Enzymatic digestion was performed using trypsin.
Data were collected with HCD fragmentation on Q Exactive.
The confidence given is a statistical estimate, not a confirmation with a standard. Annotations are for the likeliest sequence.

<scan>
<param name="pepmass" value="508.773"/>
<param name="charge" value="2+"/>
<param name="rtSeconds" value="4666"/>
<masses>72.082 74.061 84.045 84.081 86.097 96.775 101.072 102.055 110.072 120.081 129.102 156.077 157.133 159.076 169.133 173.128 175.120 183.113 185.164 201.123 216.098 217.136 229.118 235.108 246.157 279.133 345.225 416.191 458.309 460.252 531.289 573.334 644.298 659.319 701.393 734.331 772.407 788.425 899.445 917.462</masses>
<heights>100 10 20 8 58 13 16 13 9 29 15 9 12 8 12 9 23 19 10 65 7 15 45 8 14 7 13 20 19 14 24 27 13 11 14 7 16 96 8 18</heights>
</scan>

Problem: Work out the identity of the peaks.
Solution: immonium V 72.082 | immonium E-H2O 84.045 | immonium L/I 86.097 | immonium Q 101.072 | immonium E 102.055 | y_1 175.120 | a_2 201.123 | internal SQ 216.098 | b_2 229.118 | y_2 246.157 | y_3 345.225 | y_4 458.309 | y_5 573.334 | y_6 701.393 | y_7 788.425 | y_8-H2O 899.445 | y_8 917.462

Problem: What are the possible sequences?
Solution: VESQDLVAR [99%]

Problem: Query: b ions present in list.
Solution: b2.

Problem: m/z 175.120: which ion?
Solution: The peak at m/z 175.120 is y_1: the last residue (R), charge 1+.

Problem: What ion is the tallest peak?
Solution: The peak at m/z 72.082 comes from immonium V, that is, the immonium ion of valine.